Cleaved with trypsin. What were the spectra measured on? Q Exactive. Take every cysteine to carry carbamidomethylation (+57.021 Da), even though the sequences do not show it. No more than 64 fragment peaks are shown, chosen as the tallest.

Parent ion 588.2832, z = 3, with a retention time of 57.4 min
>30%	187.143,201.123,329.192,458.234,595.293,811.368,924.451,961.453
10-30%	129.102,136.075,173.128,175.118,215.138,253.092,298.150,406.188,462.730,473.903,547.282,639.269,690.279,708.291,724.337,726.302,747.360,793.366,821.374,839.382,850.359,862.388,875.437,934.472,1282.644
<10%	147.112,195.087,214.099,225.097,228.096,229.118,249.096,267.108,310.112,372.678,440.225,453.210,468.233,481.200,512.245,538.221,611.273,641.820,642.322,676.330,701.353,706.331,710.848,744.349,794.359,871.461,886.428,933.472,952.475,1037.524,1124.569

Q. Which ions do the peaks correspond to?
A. y7 (811.368), y5 (595.293), y3 (329.192), a2 (201.123), y4 (458.234), y8 (924.451), b7 (726.302), b8-H2O (821.374), y5(2+) (298.150), b7-H2O (708.291), y6 (724.337), int(DH) (253.092), b8 (839.382), y1 (175.118), b6 (639.269), y13(3+) (473.903), y7(2+) (406.188), y7-H2O (793.366), y8(2+) (462.730), y12 (1282.644), b5 (538.221), a4 (453.210), b4 (481.200), b9 (952.475), a6 (611.273), int(EH) (267.108), b2 (229.118), int(DH-CO) (225.097), y6-H2O (706.331), y12(2+) M+1 (642.322), int(HG) (195.087), y10 (1124.569), y14(3+) (512.245), y12(2+) (641.820), int(EH-H2O) (249.096), y13-H2O(2+) (701.353), int(DHG) (310.112), y9 (1037.524), y4-H2O (440.225)

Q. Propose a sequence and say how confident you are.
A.
1) DIDHGTSILSEHEGPR, probability 99%